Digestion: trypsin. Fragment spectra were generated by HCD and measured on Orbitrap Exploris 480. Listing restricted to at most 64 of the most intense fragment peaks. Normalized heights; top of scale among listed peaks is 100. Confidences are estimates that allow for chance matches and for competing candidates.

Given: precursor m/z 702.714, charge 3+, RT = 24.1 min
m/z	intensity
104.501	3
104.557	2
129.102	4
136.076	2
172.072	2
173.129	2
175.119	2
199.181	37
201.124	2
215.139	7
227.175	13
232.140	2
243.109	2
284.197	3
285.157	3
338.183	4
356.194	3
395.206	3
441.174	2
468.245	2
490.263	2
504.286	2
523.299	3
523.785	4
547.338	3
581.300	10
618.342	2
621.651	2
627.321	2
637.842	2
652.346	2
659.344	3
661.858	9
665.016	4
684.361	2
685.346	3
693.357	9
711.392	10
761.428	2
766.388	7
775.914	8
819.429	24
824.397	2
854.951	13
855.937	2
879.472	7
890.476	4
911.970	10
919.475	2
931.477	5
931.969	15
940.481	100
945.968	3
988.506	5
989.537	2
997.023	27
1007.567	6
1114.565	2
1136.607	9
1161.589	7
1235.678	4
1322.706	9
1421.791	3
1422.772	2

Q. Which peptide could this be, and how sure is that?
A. ILGNASEVSVEKLNEKYGR (prob. 99%)

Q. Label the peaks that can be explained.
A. 940.481 = y17(2+), 199.181 = a2, 997.023 = y18(2+), 819.429 = y14(2+), 931.969 = y17-17(2+), 227.175 = b2, 854.951 = y15(2+), 711.392 = y12(2+), 911.970 = y16(2+), 1322.706 = y11, 661.858 = y11(2+), 1136.607 = y9, 775.914 = y13(2+), 766.388 = y6, 879.472 = y7, 1007.567 = y8, 931.477 = y17-18(2+), 988.506 = y18-17(2+), 665.016 = y18(3+), 1235.678 = y10, 523.299 = y4, 395.206 = y3, 685.346 = b7, 284.197 = b3, 356.194 = internal LGNA, 285.157 = internal LGN, 243.109 = internal GNA, 136.076 = imm(Y), 504.286 = y8(2+), 175.119 = y1, 618.342 = y10(2+), 232.140 = y2, 172.072 = internal GN, 627.321 = y17(3+), 652.346 = y5
Apparently also in the isolation window: EINGVEVDKFPR, charge 2, m/z 701.87; its peaks: 547.338 = y4, 761.428 = y6, 890.476 = y7, 989.537 = y8